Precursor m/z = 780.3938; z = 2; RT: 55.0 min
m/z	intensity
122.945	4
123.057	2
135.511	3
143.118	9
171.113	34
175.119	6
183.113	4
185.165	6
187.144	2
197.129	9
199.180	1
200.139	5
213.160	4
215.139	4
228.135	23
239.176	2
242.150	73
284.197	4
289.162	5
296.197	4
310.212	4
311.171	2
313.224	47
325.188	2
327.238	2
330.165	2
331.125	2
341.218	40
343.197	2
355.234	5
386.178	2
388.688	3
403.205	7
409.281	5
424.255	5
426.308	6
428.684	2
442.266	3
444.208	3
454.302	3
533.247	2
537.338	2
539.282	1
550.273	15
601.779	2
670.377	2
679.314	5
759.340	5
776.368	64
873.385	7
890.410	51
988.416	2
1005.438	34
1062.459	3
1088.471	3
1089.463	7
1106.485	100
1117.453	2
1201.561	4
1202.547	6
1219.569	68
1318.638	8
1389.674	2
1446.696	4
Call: IGAVITDNPEFNNR
Estimated confidence: almost certain
Modifications: none
Precursor mass error: -0.6 ppm
Bonds covered: 13 of 13
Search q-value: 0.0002
Fragment matches: 143.118: a2, 171.113: b2, 175.119: y1, 185.165: internal-VI-CO, 187.144: internal-IT-CO, 197.129: internal-IT-H2O, 213.160: internal-VI, 215.139: internal-IT, 228.135: internal-GAV, 242.150: b3, 284.197: internal-AVI, 289.162: y2, 313.224: a4, 330.165: internal-ITD, 331.125: internal-TDN, 341.218: b4, 386.178: y3-NH3, 403.205: y3, 426.308: a5, 444.208: internal-ITDN, 454.302: b5, 533.247: y4-NH3, 537.338: b6-H2O, 550.273: y4, 601.779: y10-NH3++, 670.377: b7, 679.314: y5, 759.340: y6-NH3, 776.368: y6, 873.385: y7-NH3, 890.410: y7, 988.416: y8-NH3, 1005.438: y8, 1088.471: y9-H2O, 1089.463: y9-NH3, 1106.485: y9, 1201.561: y10-H2O, 1202.547: y10-NH3, 1219.569: y10, 1318.638: y11, 1389.674: y12, 1446.696: y13

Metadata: Digested with trypsin. Run on Orbitrap Exploris 480, fragmented with HCD.